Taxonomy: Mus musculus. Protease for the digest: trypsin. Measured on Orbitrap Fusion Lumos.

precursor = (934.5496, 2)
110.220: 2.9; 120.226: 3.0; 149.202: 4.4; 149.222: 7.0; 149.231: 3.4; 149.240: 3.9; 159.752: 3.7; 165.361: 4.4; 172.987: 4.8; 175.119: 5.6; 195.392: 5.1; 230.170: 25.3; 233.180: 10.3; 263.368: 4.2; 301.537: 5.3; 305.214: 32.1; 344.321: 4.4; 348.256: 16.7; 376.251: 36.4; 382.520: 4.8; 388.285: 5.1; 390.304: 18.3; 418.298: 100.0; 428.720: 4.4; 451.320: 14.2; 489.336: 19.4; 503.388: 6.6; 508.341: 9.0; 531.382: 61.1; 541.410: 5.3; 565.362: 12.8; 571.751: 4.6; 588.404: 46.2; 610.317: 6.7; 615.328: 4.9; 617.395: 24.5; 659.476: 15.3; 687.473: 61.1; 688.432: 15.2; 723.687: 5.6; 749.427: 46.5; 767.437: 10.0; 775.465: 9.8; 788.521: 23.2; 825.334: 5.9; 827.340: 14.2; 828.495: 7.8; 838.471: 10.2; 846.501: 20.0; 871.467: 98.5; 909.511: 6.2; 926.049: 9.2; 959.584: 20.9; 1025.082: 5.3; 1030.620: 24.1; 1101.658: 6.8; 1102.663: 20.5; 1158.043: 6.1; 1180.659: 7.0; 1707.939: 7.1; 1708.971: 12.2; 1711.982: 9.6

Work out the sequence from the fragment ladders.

The 2+ precursor ion, m/z 934.5496, has neutral mass 1867.085 Da.

With water plus a proton (19.018) as the starting point, the y ladder from the C-terminus reads:
y1 451.320: +432.302 = K(+304.21)
y2 508.341: +57.021 = G
y3 565.362: +57.021 = G
y(n) 767.437: +202.075 = a gap that may be A + M, or C + V, or D + S (this step gives no order)
y(n) 838.471: +71.034 = A
y(n) 909.511: +71.040 = A
y(n) 1180.659: +271.148 = a gap that may be D + R (this step gives no order)
Remaining mass between the last y ion and MH+: 687.43 = a gap, left open

b series | from N-terminus | start H+ (1.007):
b1 376.251: +375.244 = A with the terminal +304.21
b2 489.336: +113.085 = L/I
b3 617.395: +128.059 = Q
b4 688.432: +71.037 = A
b5 775.465: +87.033 = S
b6 846.501: +71.036 = A
b7 959.584: +113.083 = L/I
b8 1030.620: +71.036 = A
b9 1101.658: +71.038 = A

Together the steps give [+304.2071]-ALQASALAA[202.075 Da]GGK[+304.2071], with each open stretch written as its mass. L stands for leucine or isoleucine, which have the same mass.

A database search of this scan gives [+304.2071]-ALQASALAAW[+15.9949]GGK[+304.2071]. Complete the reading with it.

W[+15.9949] accounts for the 202.075 gap (calc. 202.074).
Calculated mass 1867.081 Da; observed 1867.085 Da.

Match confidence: 0.90
Peak assignments: 451.320 y1 | 508.341 y2 | 565.362 y3 | 767.437 y4 | 838.471 y5 | 909.511 y6 | 1180.659 y9 | 376.251 b1 | 489.336 b2 | 617.395 b3 | 688.432 b4 | 775.465 b5 | 846.501 b6 | 959.584 b7 | 1030.620 b8 | 1101.658 b9 | 749.427 y4-H2O | 828.495 b6-H2O | 348.256 a1 | 305.214 tag ion